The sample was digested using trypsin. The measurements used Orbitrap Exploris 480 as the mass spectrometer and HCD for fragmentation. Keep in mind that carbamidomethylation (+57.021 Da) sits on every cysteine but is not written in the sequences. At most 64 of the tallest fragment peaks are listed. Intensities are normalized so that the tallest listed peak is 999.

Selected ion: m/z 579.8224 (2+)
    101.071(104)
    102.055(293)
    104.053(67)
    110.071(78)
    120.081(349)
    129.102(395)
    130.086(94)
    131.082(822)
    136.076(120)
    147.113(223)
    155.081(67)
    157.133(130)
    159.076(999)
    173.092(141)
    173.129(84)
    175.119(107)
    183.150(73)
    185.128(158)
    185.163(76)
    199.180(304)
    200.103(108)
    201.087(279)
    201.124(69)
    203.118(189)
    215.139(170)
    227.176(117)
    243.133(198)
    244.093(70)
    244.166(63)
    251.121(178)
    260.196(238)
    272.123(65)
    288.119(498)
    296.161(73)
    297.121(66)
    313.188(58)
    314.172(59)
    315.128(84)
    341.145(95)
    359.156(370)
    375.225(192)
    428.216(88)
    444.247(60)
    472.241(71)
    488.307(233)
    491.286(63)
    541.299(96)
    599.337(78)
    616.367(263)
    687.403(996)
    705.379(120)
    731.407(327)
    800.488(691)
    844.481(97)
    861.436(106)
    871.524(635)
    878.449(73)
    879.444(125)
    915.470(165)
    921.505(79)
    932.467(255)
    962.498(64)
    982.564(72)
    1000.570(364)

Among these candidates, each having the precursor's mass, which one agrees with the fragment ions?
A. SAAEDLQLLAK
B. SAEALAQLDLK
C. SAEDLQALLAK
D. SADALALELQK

B = SAEALAQLDLK.

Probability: 0.99
Interpreted peaks:
| m/z | ion |
|---|---|
| 147.113 | y1 |
| 260.196 | y2 |
| 375.225 | y3 |
| 488.307 | y4 |
| 616.367 | y5 |
| 687.403 | y6 |
| 800.488 | y7 |
| 871.524 | y8 |
| 1000.570 | y9 |
| 159.076 | b2 |
| 288.119 | b3 |
| 359.156 | b4 |
| 472.241 | b5 |
| 129.102 | y1-H2O |
| 130.086 | y1-NH3 |
| 599.337 | y5-NH3 |
| 982.564 | y9-H2O |
| 341.145 | b4-H2O |
| 131.082 | a2 |
| 444.247 | a5 |
| 157.133 | int(AL-CO) |
| 173.092 | int(AE-CO) |
| 185.128 | int(AL) |
| 200.103 | int(AQ) |
| 201.087 | int(AE) |
| 272.123 | int(AEA) |
| 296.161 | int(EAL-H2O) |
| 313.188 | int(LAQ) |
| 314.172 | int(EAL) |
| 428.216 | int(AQLD) |
| 101.071 | immonium Q |
| 102.055 | immonium E |